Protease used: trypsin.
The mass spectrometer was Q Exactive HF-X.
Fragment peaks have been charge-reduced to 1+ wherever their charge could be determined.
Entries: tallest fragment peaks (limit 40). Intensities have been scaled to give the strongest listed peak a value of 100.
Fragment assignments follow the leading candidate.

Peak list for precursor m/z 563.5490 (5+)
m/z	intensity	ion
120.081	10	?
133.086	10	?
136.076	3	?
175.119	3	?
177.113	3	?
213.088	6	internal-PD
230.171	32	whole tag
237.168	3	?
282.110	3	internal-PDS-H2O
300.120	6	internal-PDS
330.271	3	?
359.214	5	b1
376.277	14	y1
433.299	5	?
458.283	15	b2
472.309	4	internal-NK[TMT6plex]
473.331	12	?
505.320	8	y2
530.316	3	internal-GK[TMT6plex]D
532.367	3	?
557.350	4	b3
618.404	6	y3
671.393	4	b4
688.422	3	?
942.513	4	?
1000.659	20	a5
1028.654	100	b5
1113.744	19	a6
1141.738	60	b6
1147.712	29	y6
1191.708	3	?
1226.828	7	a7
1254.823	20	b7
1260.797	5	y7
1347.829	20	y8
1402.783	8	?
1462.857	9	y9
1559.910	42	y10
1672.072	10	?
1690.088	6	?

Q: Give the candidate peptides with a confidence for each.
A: [TMT6plex]-EVVNK[TMT6plex]LIPDSIGK[TMT6plex]DIEK[TMT6plex]
Certainty: secure, 99%

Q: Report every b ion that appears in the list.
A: b1, b2, b3, b4, b5, b6 and b7.

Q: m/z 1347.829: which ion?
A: The peak at m/z 1347.829 is y8: the last 8 residues (SIGKDIEK), charge 1+.

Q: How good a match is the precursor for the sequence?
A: m/z calculated: 563.5490. Resulting error: 0.0 ppm.

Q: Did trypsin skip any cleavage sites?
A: 2: after K5 and K13.